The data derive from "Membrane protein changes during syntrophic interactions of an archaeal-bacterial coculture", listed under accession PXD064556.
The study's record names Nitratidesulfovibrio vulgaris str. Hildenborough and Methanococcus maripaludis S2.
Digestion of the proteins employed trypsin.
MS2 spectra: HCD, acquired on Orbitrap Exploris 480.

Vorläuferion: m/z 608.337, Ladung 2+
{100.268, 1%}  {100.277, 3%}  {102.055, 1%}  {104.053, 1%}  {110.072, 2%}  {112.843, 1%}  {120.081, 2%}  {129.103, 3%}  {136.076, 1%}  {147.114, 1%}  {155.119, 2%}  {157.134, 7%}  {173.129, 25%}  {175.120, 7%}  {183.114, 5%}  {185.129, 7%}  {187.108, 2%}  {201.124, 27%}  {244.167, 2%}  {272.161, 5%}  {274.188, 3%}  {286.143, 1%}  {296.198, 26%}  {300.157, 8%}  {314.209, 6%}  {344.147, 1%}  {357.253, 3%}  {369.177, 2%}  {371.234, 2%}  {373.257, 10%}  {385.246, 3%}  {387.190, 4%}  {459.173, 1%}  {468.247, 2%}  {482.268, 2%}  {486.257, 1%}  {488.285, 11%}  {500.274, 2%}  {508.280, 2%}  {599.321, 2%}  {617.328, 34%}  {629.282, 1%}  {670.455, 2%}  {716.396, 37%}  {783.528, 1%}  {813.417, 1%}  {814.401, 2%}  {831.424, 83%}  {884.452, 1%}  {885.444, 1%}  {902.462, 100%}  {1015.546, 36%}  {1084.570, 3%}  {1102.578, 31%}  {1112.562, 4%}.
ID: LSLADVEDVVR
ID confidence: very high
Intensity explained: 92% | Cleavages seen: 10 of 10 | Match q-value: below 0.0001 | Residues whose order the peaks leave open: none
Fragment annotation: 102.06 is imm E; 157.13 is internal-LA-CO; 173.13 is a2; 175.12 is y1; 183.11 is b2-H2O; 185.13 is internal-LA; 201.12 is b2; 272.16 is internal-SLA; 274.19 is y2; 286.14 is internal-ADV; 296.20 is b3-H2O; 300.16 is internal-LAD; 314.21 is b3; 344.15 is internal-DVE; 357.25 is a4; 373.26 is y3; 385.25 is b4; 387.19 is internal-SLAD; 459.17 is internal-DVED; 482.27 is b5-H2O; 488.29 is y4; 500.27 is b5; 508.28 is y9++; 617.33 is y5; 716.40 is y6; 813.42 is y7-H2O; 814.40 is y7-NH3; 831.42 is y7; 884.45 is y8-H2O; 902.46 is y8; 1015.55 is y9; 1084.57 is y10-H2O; 1102.58 is y10